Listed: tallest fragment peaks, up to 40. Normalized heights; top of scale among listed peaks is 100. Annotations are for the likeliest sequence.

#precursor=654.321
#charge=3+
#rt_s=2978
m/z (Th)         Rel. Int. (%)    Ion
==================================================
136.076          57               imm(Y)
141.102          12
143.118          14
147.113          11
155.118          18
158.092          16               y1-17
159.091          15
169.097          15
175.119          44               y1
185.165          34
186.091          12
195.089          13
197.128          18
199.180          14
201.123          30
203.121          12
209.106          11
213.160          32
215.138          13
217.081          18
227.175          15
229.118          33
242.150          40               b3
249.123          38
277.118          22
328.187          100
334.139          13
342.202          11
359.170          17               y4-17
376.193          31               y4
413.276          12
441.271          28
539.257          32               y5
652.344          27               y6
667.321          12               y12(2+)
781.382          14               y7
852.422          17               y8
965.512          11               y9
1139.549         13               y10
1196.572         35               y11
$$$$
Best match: AGLVSEAHGC[+71.0371]LAELYSGGR
Posterior probability: 0.90
Modifications: propionamide on C10 | Molecular formula: C83H133N25O28S | Calculated mass: 1959.9473 Da | Cleavages seen: 11 of 18 | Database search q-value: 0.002 | Stretches of unproven order: A1-L3, V4-A7, S16-G18

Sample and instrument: The digestion used trypsin. Frag. method: HCD.